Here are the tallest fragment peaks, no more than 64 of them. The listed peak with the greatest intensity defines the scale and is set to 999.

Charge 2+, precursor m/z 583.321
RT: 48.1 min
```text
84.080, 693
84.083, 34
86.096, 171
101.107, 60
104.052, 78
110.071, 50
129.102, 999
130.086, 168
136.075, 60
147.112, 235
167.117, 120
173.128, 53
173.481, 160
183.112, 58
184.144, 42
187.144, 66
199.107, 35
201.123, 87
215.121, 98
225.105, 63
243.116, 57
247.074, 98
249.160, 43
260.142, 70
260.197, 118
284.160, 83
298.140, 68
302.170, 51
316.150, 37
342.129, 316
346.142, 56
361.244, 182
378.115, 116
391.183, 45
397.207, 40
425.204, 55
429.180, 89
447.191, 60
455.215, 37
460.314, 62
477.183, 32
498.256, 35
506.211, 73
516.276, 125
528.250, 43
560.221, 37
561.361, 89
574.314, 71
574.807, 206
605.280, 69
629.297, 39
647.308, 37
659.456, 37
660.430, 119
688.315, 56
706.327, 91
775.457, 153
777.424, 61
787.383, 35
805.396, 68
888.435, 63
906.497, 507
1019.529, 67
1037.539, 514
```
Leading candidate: KMMDVTVTIK
Match confidence: confident
Mods: none
Formula: C50H92N12O15S2
Calculated mass: 1164.6247 Da
Intensity explained: 77%
Cleavages seen: 9 of 9
Annotation: 84.080 = immonium K-NH3 | 86.096 = immonium L/I | 101.107 = a1 | 104.052 = immonium M | 129.102 = y1-H2O | 130.086 = y1-NH3 | 147.112 = y1 | 173.128 = int. VT-CO | 183.112 = int. VT-H2O | 201.123 = int. VT | 243.116 = b2-NH3 | 247.074 = int. MD | 260.142 = b2 | 260.197 = y2 | 284.160 = int. TVT-H2O | 298.140 = int. DVT-H2O | 302.170 = int. TVT | 316.150 = int. DVT | 346.142 = int. MDV | 361.244 = y3 | 378.115 = int. MMD | 391.183 = b3 | 447.191 = int. MDVT | 460.314 = y4 | 477.183 = int. MMDV | 506.211 = b4 | 561.361 = y5 | 574.314 = precursor-H2O(2+) | 574.807 = precursor-NH3(2+) | 605.280 = b5 | 660.430 = y6 | 688.315 = b6-H2O | 706.327 = b6 | 775.457 = y7 | 787.383 = b7-H2O | 805.396 = b7 | 888.435 = b8-H2O | 906.497 = y8 | 1019.529 = b9 | 1037.539 = y9

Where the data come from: Species sampled: Homo sapiens. Experimental condition: run type: fraction series; strain: SK-N-MC expressing HLA-A*02:01; material: cells; health: Ewing sarcoma; treatment: interferon gamma; dose: 100 IU/mL; time: 24 h; extract: HLA class I peptides (bb7.2 immunoprecipitation); fraction: 8. Peptides analyzed as is, no protease digest. MS2 spectra: HCD, acquired on Orbitrap Fusion.